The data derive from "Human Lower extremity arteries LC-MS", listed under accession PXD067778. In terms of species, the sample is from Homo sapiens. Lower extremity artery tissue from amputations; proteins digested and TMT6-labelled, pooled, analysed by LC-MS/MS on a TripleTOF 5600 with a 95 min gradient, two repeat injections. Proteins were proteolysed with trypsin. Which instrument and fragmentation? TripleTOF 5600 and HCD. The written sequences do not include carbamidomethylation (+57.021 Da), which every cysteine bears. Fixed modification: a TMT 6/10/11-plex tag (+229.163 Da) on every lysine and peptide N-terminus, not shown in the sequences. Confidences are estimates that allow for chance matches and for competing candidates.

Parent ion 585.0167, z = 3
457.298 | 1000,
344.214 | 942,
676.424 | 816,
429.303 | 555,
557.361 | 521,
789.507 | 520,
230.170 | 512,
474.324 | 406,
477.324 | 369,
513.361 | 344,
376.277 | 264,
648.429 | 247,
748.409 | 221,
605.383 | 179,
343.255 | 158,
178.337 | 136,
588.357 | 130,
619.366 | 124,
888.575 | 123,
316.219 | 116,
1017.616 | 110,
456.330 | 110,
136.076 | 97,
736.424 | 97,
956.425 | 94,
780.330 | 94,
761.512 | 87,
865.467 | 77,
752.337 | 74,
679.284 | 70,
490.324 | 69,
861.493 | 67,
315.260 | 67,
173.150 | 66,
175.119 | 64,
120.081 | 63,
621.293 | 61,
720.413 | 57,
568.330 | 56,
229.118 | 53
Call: ILGYIVEMQTK
Est. probability: 99%
Runners-up: none found
Mods: only the fixed ones | Chemical formula: C75[13C]8H139N15[15N]2O21S | Theoretical neutral mass: 1752.0261 Da | Cleavages seen: 9 of 10 | From protein: Titin (TTN, Q8WZ42) | Observed mass: 1752.028 Da | Order taken from the database: L2-G3
Matched peaks: 376.277 is y1 +K, 477.324 is y2 +T, 605.383 is y3 +Q, 736.424 is y4 +M, 865.467 is y5 +E, 343.255 is b1 +I, 513.361 is b3 +LG, 676.424 is b4 +Y, 789.507 is b5 +I, 888.575 is b6 +V, 1017.616 is b7 +E, 588.357 is y3-17, 315.260 is a1, 648.429 is a4, 761.512 is a5, 136.076 is immonium Y, 230.170 is cleaved tag
Apparently also in the isolation window: FLEELLTTQCDR (3+, m/z 585.30): 175.119 is y1, 490.324 is b2, 619.366 is b3, 679.284 is y5, 748.409 is b4, 780.330 is y6, 861.493 is b5